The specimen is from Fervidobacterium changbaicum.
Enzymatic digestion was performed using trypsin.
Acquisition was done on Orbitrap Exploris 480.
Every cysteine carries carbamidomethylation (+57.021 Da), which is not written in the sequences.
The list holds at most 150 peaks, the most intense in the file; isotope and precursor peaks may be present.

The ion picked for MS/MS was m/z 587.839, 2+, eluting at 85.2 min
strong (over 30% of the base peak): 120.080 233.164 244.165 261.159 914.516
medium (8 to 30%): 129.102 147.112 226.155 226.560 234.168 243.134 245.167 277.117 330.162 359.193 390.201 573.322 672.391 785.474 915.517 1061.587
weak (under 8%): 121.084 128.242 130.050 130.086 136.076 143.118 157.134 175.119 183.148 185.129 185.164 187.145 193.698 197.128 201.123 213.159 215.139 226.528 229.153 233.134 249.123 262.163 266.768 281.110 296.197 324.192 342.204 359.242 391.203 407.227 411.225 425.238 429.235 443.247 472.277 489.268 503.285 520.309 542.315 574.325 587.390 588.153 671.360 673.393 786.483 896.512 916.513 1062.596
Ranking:
1. LFELVTLDPK, probability 99%
Matched intensity: 87%
Species: Fervidobacterium changbaicum
Observed mass: 1173.663 Da
Order not shown by the fragments: none
Interpreted peaks:
m/z 244.165: y_2
m/z 233.164: a_2
m/z 120.080: imm. F
m/z 261.159: b_2
m/z 914.516: y_8
m/z 390.201: b_3
m/z 573.322: y_5
m/z 785.474: y_7
m/z 672.391: y_6
m/z 129.102: y_1-H2O
m/z 915.517: y_8 isotope
m/z 277.117: internal-FE
m/z 234.168: a_2 isotope
m/z 226.155: y_2-H2O
m/z 1061.587: y_9
m/z 245.167: y_2 isotope
m/z 243.134: internal-EL
m/z 330.162: internal-TLD
m/z 359.193: y_3
m/z 147.112: y_1
m/z 342.204: internal-ELV
m/z 574.325: y_5 isotope
m/z 673.393: y_6 isotope
m/z 249.123: internal-FE-CO
m/z 786.483: y_7 isotope
m/z 215.139: internal-TL
m/z 429.235: internal-VTLD
m/z 213.159: internal-LV
m/z 472.277: y_4
m/z 391.203: b_3 isotope
m/z 262.163: b_2 isotope
m/z 201.123: internal-VT
m/z 503.285: b_4
m/z 121.084: imm. F isotope
m/z 1062.596: y_9 isotope
m/z 443.247: internal-ELVT
m/z 896.512: y_8-H2O
m/z 185.164: internal-LV-CO
m/z 197.128: internal-TL-H2O
m/z 916.513: y_8 2nd isotope
m/z 489.268: internal-FELV
m/z 324.192: internal-ELV-H2O
m/z 187.145: internal-TL-CO
m/z 130.086: y_1-NH3